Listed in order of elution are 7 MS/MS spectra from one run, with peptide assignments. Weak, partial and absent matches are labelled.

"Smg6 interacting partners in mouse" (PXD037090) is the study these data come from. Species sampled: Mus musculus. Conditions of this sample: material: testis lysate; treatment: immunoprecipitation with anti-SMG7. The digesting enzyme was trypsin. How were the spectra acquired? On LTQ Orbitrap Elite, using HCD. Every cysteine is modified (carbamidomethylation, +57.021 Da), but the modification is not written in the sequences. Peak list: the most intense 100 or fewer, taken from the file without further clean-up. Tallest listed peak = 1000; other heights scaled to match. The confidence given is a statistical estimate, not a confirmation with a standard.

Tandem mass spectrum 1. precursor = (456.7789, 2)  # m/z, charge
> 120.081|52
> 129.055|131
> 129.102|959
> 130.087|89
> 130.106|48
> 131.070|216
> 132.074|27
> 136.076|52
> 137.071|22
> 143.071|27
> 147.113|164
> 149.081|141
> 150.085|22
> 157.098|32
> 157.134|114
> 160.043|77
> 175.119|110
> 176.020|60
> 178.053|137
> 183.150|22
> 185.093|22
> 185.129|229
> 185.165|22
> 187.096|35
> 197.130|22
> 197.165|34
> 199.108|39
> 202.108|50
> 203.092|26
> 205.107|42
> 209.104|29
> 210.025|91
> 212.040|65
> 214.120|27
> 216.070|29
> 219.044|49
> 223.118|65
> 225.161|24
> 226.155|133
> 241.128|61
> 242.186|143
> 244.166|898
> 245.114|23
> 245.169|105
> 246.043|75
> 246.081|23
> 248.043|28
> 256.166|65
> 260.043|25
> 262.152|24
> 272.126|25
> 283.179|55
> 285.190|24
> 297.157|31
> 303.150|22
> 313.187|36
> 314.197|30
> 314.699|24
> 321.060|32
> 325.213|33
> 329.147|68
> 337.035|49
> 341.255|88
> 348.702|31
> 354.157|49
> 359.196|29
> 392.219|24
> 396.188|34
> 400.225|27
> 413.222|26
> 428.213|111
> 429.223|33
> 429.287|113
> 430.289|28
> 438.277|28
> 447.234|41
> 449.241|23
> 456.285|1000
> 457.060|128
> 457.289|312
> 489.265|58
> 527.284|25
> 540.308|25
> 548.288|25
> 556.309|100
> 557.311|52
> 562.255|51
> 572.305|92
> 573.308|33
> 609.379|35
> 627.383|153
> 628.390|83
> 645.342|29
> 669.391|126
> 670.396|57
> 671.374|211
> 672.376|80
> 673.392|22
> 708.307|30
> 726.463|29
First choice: LKVGGVDPK
Confidence in the match: likely
Identified fragments:
147.113 → y1
244.166 → y2
359.196 → y3
572.305 → y6
671.374 → y7
242.186 → b2
341.255 → b3
669.391 → b7
129.102 → y1-H2O
130.087 → y1-NH3
226.155 → y2-H2O
225.161 → b2-NH3
214.120 → int. VGG
272.126 → int. GVD
285.190 → int. KVG
313.187 → int. VGGV
329.147 → int. GGVD
130.106 → y1-H2O M+1
245.169 → y2 M+1
573.308 → y6 M+1
670.396 → b7 M+1
672.376 → y7 M+1

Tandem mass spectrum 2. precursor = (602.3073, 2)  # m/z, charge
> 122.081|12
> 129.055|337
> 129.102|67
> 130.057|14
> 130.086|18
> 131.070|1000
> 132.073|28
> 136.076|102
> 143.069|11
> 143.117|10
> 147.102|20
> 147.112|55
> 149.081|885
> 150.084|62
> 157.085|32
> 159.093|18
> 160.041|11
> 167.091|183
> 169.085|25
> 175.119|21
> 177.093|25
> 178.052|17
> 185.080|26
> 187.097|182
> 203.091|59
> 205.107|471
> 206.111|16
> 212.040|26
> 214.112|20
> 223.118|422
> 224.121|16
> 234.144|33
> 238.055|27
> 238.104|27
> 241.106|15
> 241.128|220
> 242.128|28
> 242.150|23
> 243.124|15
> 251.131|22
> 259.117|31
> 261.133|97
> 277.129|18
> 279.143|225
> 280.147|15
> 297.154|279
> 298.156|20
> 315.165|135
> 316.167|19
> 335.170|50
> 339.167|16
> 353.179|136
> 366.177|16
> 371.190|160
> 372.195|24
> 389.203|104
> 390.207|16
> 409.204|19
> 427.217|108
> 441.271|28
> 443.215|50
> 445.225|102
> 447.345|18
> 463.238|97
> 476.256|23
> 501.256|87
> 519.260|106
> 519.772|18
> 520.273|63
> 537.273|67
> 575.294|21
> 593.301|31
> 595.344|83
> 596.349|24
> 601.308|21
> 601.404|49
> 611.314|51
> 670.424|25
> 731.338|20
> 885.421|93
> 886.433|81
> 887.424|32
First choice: no peptide assigned

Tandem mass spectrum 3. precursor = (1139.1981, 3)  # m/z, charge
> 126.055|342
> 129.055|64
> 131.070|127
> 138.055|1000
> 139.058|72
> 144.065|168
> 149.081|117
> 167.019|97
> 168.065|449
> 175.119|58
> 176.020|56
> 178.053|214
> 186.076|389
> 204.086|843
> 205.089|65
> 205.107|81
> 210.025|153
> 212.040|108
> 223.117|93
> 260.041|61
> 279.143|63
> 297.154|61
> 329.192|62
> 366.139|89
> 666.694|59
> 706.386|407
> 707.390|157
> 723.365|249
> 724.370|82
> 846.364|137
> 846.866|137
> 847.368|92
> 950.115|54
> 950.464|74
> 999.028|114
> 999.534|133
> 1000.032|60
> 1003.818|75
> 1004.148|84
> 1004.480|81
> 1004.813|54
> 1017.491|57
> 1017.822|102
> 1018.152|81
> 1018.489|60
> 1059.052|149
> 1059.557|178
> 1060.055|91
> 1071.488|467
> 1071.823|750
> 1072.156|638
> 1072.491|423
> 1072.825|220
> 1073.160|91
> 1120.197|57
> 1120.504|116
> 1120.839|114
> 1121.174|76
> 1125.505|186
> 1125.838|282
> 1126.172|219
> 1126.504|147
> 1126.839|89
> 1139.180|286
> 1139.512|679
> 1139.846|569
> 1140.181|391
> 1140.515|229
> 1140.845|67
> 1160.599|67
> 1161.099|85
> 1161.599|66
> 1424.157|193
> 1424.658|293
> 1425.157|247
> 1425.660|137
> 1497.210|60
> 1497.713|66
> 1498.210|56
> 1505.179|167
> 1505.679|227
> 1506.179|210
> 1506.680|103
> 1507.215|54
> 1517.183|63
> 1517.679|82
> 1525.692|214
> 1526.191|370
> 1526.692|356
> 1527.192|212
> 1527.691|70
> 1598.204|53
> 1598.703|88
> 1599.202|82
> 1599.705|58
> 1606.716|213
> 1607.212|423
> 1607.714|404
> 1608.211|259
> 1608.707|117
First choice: no confident match

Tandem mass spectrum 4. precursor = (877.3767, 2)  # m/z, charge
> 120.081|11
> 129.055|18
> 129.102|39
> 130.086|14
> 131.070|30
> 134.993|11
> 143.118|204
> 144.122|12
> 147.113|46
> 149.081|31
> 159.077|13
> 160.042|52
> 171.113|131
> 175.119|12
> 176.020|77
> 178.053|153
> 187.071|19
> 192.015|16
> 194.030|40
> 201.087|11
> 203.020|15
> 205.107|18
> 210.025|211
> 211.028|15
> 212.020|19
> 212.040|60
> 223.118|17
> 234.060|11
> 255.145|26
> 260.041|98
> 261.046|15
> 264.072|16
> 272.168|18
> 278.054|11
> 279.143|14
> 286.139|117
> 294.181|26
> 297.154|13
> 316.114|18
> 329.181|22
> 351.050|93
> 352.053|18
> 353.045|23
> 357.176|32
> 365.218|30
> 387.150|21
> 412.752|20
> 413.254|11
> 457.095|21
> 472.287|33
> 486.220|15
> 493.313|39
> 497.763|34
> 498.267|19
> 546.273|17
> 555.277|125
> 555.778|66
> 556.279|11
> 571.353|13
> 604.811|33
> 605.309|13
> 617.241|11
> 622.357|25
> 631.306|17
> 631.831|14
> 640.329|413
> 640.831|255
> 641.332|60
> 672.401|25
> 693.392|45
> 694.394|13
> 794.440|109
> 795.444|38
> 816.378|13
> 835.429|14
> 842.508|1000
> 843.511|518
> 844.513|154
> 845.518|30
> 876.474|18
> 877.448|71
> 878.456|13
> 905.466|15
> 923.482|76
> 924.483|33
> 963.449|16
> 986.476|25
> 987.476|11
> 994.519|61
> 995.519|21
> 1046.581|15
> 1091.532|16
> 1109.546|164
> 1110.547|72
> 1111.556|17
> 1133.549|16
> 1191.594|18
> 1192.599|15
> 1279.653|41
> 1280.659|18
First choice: unidentified

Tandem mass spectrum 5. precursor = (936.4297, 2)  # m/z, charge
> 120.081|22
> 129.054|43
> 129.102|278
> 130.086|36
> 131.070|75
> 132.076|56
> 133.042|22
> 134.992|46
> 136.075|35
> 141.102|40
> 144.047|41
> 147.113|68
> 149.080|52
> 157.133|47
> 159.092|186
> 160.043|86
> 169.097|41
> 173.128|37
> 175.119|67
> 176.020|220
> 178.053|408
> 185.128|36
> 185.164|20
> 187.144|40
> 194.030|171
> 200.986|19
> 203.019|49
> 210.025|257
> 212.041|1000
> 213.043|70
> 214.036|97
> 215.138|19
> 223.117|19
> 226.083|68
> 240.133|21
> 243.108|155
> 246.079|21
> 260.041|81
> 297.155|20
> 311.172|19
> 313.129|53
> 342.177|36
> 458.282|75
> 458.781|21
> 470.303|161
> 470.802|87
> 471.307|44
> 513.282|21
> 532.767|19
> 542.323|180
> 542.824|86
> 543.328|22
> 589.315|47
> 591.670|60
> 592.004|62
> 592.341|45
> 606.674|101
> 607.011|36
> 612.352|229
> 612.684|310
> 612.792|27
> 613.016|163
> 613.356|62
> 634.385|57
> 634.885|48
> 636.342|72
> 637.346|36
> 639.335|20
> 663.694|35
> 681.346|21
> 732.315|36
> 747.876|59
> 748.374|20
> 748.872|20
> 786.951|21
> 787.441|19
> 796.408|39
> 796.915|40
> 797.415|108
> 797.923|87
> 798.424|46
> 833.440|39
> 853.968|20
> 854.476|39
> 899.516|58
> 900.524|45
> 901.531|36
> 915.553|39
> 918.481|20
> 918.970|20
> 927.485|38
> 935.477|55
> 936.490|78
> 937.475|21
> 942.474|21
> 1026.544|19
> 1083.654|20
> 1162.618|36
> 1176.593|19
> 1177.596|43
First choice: no confident match

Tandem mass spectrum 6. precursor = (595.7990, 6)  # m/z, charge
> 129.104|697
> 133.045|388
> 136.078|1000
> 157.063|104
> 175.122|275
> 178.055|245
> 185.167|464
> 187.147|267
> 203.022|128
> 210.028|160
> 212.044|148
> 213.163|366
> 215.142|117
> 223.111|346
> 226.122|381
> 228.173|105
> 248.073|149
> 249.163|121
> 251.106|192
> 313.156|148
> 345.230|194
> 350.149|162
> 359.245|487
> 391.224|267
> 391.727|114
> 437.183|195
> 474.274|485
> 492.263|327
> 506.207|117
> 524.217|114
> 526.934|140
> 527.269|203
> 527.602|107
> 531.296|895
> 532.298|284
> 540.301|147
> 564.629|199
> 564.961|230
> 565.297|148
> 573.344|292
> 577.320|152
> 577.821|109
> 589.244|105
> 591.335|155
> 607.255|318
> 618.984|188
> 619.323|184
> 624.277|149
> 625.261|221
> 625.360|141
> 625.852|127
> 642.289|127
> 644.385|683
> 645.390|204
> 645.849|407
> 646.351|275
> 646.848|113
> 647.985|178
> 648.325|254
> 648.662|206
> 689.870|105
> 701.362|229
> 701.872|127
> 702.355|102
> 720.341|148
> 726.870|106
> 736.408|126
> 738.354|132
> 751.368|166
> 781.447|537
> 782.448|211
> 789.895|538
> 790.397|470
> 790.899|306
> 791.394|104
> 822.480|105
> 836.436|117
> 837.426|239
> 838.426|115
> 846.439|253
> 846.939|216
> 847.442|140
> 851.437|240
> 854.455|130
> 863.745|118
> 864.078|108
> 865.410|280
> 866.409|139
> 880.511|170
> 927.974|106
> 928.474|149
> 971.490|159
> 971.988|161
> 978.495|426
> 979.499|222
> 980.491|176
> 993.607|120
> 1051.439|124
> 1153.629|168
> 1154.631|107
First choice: QTHSSTIVKPQSSSCSYICQHCLVHLGDIAR
Confidence in the match: probable
Molecular formula: C149H241N47O49S3
Calculated mass: 3568.6973 Da
Error: +14.8 ppm
Matched intensity: 70%
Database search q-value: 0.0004
Protein match: Nonsense-mediated mRNA decay factor SMG7 (Smg7, Q5RJH6)
Identified fragments:
175.122 → y1
359.245 → y3
474.274 → y4
531.296 → y5
644.385 → y6
781.447 → y7
391.224 → y7++
880.511 → y8
993.607 → y9
1153.629 → y10
577.320 → y10++
645.849 → y11++
789.895 → y13++
526.934 → y13+++
846.439 → y14++
564.629 → y14+++
927.974 → y15++
618.984 → y15+++
971.490 → y16++
642.289 → b6
854.455 → b8
540.301 → b10++
701.362 → y12-NH3++
350.149 → b3-NH3
437.183 → b4-NH3
524.217 → b5-NH3
624.277 → b6-H2O
625.261 → b6-NH3
738.354 → b7-NH3
836.436 → b8-H2O
837.426 → b8-NH3
185.167 → int. IV-CO
187.147 → int. TI-CO
213.163 → int. IV
215.142 → int. TI
223.111 → int. SY-CO
226.122 → int. PQ
228.173 → int. VK
248.073 → int. SC
251.106 → int. SY
313.156 → int. PQS
133.045 → imm(C(cam))
136.078 → imm(Y)
391.727 → y7++ M+1
527.269 → y13+++ M+1
527.602 → y13+++ M+2
532.298 → y5 M+1
564.961 → y14+++ M+1
565.297 → y14+++ M+2
577.821 → y10++ M+1
619.323 → y15+++ M+1
645.390 → y6 M+1
646.351 → y11++ M+1
646.848 → y11++ M+2
782.448 → y7 M+1
790.397 → y13++ M+1
790.899 → y13++ M+2
791.394 → y13++ M+3
838.426 → b8-NH3 M+1
846.939 → y14++ M+1
847.442 → y14++ M+2
928.474 → y15++ M+1
971.988 → y16++ M+1
1154.631 → y10 M+1
Likely also present: NKDQGTYEDYVEGLR (3+), giving y3 345.230, y5 573.344, y6 736.408, y7 851.437

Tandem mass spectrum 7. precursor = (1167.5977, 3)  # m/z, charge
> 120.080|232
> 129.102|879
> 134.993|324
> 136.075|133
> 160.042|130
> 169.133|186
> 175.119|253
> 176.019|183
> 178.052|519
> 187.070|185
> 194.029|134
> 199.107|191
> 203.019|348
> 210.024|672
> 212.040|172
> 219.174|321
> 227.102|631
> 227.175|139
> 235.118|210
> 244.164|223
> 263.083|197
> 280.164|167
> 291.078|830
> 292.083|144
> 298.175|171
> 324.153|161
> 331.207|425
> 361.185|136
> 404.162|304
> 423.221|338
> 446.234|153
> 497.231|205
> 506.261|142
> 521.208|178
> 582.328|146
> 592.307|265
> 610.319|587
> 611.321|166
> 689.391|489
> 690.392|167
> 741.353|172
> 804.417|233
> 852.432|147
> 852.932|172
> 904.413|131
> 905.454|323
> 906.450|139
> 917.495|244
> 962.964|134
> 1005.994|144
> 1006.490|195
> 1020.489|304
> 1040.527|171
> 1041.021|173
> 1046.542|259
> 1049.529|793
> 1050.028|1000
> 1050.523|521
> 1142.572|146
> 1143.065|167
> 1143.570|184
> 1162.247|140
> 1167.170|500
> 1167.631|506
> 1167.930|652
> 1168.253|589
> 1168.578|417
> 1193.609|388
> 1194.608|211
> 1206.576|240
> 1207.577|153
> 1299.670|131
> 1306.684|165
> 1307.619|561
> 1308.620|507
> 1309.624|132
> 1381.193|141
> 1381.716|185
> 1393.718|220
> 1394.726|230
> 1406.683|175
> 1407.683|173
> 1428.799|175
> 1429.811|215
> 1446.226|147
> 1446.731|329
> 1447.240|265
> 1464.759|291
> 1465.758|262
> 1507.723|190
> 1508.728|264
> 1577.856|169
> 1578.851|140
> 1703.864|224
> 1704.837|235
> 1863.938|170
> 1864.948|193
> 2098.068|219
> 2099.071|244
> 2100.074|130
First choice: [Gln->pyro-Glu]-QAGEKIMYTLVSVPHGNDIASLFELDATTLQR
Confidence in the match: confident
Molecular formula: C155H246N40O50S
Calculated mass: 3499.7657 Da
Error: +1.6 ppm
Matched intensity: 38%
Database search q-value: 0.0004
Protein match: Inositol 1,4,5-trisphosphate-gated calcium channel ITPR2 (Itpr2, Q9Z329)
Identified fragments:
175.119 → y1
689.391 → y6
804.417 → y7
917.495 → y8
1046.542 → y9
1193.609 → y10
1306.684 → y11
1393.718 → y12
1464.759 → y13
1577.856 → y14
1863.938 → y17
2098.068 → y19
1049.529 → y19++
1142.572 → y21++
1446.226 → y26++
497.231 → b5
610.319 → b6
741.353 → b7
904.413 → b8
1406.683 → b26++
1446.731 → y13-H2O
1040.527 → y19-H2O++
592.307 → b6-H2O
521.208 → int. PHGND
120.080 → imm(F)
136.075 → imm(Y)
611.321 → b6 M+1
690.392 → y6 M+1
1041.021 → y19-H2O++ M+1
1050.028 → y19++ M+1
1050.523 → y19++ M+2
1143.065 → y21++ M+1
1143.570 → y21++ M+2
1194.608 → y10 M+1
1394.726 → y12 M+1
1465.758 → y13 M+1
1578.851 → y14 M+1
1864.948 → y17 M+1
2099.071 → y19 M+1
2100.074 → y19 M+2